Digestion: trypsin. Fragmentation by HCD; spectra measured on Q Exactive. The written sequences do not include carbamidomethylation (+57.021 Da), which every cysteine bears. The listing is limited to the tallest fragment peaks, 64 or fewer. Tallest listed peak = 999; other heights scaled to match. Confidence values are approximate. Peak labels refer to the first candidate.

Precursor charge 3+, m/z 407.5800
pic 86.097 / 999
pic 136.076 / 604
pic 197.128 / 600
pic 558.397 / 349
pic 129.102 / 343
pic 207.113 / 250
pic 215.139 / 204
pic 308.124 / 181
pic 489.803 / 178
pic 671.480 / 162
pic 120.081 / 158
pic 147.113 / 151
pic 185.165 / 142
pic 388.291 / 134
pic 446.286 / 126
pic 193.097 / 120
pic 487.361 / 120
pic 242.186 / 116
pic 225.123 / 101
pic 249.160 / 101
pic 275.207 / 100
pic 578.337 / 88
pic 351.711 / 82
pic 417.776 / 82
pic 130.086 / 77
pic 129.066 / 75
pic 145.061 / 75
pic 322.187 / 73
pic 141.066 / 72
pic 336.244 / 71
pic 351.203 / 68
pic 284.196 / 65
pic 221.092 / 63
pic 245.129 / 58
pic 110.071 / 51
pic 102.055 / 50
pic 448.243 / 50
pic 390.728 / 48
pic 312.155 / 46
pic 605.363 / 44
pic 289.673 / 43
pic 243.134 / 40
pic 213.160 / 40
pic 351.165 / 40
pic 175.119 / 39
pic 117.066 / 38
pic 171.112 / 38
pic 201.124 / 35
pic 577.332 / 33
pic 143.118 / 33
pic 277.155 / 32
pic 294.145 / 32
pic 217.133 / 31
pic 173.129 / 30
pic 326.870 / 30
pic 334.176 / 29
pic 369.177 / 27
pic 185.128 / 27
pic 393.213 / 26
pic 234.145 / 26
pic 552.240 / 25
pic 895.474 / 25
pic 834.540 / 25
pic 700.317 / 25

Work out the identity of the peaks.
86.097: immonium L/I
102.055: a1
117.066: internal SG-28
129.102: y1-18
130.086: y1-17
136.076: immonium Y
143.118: internal AV-28
145.061: internal SG
147.113: y1
171.112: internal AV
173.129: internal LS-28
185.128: internal IA
185.165: internal VL-28
193.097: internal GY-28
201.124: internal LS
213.160: internal VL
215.139: a2
221.092: internal GY
225.123: b2-18
242.186: internal LK
243.134: b2
249.160: internal YI-28
275.207: y2
277.155: internal YI
284.196: internal IAV
308.124: internal SGY
312.155: b3-18
326.870: y9(3+)
334.176: internal GYI
336.244: y6(2+)
369.177: b4-18
388.291: y3
417.776: y7(2+)
446.286: y8(2+)
487.361: y4
489.803: y9(2+)
558.397: y5
671.480: y6
834.540: y7

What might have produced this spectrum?
ELSGYIAVLKK
Confidence: very strong
Lower-ranked matches: none close